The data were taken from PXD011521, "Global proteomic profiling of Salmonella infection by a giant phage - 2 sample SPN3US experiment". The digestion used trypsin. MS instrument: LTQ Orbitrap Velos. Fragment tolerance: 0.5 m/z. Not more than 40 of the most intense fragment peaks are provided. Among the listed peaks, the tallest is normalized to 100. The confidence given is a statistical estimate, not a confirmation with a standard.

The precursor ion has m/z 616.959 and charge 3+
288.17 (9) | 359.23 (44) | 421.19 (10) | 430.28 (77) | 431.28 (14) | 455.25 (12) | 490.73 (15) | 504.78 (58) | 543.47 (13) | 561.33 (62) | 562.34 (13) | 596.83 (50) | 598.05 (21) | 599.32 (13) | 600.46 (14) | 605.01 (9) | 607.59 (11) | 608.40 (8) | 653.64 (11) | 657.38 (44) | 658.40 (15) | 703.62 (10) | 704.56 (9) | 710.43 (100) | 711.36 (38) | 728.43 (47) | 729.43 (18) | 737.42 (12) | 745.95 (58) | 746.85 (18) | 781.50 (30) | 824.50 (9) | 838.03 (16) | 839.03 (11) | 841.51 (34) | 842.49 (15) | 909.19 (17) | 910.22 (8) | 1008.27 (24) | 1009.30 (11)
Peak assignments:
ion	m/z
y2 +LR	288.17
y3 +A	359.23
y4 +A	430.28
y5 +I	543.47
y6 +N	657.38
y7 +A	728.43
y8 +I	841.51
y8^2	421.19
b7	909.19
b7^2	455.25
b8 +V	1008.27
b8^2	504.78
b9^2 +I	561.33
b10^2 +A	596.83
b11^2 +N	653.64
b13^2 +IA	745.95
b14^2 +A	781.50
b15^2 +L	838.03
y8-NH3	824.50
b12^2 or y7-H2O	710.43
y4 isotope	431.28
y6 isotope	658.40
y7 isotope	729.43
y8 isotope	842.49
b7 isotope	910.22
b8 isotope	1009.30
Likeliest peptide: NC(+57.02)PM(+15.99)M(+15.99)DQVIANIAALR
Match probability: 99%
Monoisotopic mass: 1847.8692 Da; Explained intensity: 80%; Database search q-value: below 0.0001; Measured neutral mass: 1847.855 Da